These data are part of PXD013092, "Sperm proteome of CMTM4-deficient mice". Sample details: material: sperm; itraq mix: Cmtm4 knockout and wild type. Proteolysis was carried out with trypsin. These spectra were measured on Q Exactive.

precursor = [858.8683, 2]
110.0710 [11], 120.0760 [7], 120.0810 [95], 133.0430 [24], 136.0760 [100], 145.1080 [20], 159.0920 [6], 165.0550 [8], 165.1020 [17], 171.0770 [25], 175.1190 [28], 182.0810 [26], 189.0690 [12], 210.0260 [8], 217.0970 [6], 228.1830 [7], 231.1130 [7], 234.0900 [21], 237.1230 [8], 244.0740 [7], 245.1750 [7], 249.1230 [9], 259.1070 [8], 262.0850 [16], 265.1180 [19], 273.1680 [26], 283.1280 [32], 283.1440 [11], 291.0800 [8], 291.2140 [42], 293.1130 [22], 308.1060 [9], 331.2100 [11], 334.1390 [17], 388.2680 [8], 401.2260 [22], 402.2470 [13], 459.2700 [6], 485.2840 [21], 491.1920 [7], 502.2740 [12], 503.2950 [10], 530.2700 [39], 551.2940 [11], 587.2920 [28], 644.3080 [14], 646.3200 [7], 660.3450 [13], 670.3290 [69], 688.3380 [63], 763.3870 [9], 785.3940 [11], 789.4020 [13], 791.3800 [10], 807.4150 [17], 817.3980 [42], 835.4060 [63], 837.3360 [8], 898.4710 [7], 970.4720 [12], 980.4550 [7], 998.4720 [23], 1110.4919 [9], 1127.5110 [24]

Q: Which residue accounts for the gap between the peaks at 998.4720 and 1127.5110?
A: The residue mass of glutamate (E) is 129.0426, which matches the gap of 129.0390.

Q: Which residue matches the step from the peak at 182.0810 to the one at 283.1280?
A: The gap equals 101.0470 and corresponds to threonine (T), which has a residue mass of 101.0477.

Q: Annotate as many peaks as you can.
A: 120.0810 imm(F), 133.0430 imm(C(cam)), 136.0760 imm(Y), 145.1080 tag ion, 182.0810 y1, 231.1130 int TF-H2O, 234.0900 int C(+57.02)T-CO, 244.0740 int C(+57.02)T-H2O, 245.1750 a1, 249.1230 int TF, 262.0850 int C(+57.02)T, 265.1180 y2-H2O, 273.1680 b1, 283.1280 y2, 293.1130 int YE, 308.1060 int FC(+57.02), 401.2260 b2, 502.2740 a3, 530.2700 b3, 587.2920 b4, 660.3450 a5, 670.3290 b5-H2O, 688.3380 b5, 807.4150 a6, 817.3980 b6-H2O, 835.4060 b6, 970.4720 a7, 980.4550 b7-H2O, 998.4720 b7, 1110.4919 b8-NH3, 1127.5110 b8

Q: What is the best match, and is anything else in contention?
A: (+144.10)-QQEGTFYEFC(+57.02)TY
Reliability: high, 99%

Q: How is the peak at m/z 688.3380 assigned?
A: m/z 688.3380 is labelled b5, which refers to the first 5 residues (QQEGT), charge 1+.

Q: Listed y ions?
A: y1 and y2.